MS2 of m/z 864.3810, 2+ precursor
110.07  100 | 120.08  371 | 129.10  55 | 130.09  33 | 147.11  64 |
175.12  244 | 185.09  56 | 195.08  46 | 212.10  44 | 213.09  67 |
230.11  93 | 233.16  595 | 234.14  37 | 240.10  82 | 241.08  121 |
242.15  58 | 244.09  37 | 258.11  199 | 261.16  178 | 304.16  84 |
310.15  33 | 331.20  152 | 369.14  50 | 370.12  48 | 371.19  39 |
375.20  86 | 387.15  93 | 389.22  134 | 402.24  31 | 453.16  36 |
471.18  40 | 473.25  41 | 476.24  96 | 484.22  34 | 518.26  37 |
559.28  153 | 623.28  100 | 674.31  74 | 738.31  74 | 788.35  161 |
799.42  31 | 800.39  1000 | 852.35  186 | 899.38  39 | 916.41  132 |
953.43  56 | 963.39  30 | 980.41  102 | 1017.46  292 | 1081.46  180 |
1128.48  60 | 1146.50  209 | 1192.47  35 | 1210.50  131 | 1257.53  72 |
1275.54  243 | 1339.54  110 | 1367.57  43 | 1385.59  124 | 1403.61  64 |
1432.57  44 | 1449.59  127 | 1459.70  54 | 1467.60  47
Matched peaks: 120.08 is imm(F); 175.12 is y(1); 233.16 is a(2); 261.16 is b(2); 304.16 is y(2); 369.14 is int. QEE-18; 371.19 is int. IQE; 375.20 is y(3); 387.15 is int. QEE; 389.22 is b(3); 476.24 is y(4); 518.26 is b(4); 559.28 is y(5)-64; 623.28 is y(5); 674.31 is y(6)-64; 738.31 is y(6); 788.35 is y(7)-64; 852.35 is y(7); 916.41 is y(8)-64; 963.39 is y(8)-17; 980.41 is y(8); 1017.46 is y(9)-64; 1081.46 is y(9); 1146.50 is y(10)-64; 1210.50 is y(10); 1275.54 is y(11)-64; 1339.54 is y(11); 1403.61 is y(12)-64; 1449.59 is y(12)-18; 1467.60 is y(12)
Call: FIQEETQNDM[+15.9949]TAER
Posterior probability: 99%
Alternatives: none in contention
Mods: oxidation on M10; Formula: C70H110N20O29S; Theoretical neutral mass: 1726.7468 Da; Share of listed intensity explained: 59%; Cleavages seen: 12 of 13; Measured neutral mass: 1726.747 Da

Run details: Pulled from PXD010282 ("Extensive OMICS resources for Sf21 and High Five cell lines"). Species listed for the study: Spodoptera frugiperda and Trichoplusia ni. Conditions of this sample: strain: Sf21; material: cells; extract: tryptic peptides, high pH reversed-phase prefractionated; method: MaxQuant Andromeda peak list, HCD FTMS. Protein cleavage by trypsin. Processing: isotope clusters collapsed and converted to charge 1; other peaks left as measured.